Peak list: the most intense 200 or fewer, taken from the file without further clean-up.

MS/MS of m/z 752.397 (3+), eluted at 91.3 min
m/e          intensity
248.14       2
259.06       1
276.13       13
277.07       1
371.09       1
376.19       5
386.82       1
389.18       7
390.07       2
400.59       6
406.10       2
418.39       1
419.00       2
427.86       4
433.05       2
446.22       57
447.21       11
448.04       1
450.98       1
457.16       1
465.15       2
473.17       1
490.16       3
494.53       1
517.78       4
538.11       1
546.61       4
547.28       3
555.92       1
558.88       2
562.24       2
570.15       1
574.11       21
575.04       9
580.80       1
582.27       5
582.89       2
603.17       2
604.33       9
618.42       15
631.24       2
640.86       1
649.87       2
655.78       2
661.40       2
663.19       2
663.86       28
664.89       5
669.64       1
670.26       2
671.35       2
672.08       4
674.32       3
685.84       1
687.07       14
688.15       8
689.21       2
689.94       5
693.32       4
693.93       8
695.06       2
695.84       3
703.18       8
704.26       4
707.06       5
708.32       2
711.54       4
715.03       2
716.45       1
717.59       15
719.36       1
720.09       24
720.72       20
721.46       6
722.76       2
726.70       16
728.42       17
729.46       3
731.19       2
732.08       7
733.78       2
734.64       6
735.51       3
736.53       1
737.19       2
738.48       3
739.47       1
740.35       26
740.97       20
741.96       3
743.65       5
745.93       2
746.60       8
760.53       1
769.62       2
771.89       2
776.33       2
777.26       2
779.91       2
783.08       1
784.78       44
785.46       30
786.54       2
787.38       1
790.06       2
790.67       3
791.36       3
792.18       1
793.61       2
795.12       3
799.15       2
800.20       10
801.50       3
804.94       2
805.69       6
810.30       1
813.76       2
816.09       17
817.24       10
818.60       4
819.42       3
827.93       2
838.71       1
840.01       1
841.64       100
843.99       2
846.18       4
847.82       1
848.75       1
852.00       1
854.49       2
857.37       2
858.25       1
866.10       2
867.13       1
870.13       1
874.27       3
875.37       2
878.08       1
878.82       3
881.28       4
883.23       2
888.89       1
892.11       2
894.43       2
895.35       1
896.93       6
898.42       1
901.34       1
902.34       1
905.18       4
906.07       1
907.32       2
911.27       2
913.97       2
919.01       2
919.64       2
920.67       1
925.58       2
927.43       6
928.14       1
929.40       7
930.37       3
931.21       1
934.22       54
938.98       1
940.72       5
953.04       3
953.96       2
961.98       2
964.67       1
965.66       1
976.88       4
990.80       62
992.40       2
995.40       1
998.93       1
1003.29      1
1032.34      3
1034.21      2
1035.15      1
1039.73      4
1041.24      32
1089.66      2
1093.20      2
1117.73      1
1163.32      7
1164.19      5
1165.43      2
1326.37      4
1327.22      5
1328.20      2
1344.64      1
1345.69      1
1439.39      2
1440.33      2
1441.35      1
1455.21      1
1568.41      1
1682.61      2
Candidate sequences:
#1 (tmt)-AVGFVSEDEYLEIQGITR (confidence 99%)
Share of listed intensity explained: 50%
Bonds covered: 11 of 17
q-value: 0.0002
Organism: Mus musculus
Precursor neutral mass: 2254.169 Da
Order not shown by the fragments: A1-F4, S6-E9
Interpreted peaks:
276.13 → y2
389.18 → y3
446.22 → y4
574.11 → y5
687.07 → y6
816.09 → y7
929.40 → y8
604.33 → b4
703.18 → b5
1163.32 → b9
582.27 → b9²⁺
663.86 → b10²⁺
720.09 → b11²⁺
784.78 → b12²⁺
841.64 → b13²⁺
934.22 → b15²⁺
990.80 → b16²⁺
1041.24 → b17²⁺
390.07 → y3 iso1
447.21 → y4 iso1
575.04 → y5 iso1
688.15 → y6 iso1
704.26 → b5 iso1
817.24 → y7 iso1
930.37 → y8 iso1
1164.19 → b9 iso1

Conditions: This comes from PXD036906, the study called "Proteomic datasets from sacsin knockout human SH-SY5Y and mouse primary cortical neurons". Sample organism: Mus musculus. The digestion used trypsin. Note that fragmentation was by CID. Fragments were measured at unit resolution, so match them within 0.5 m/z.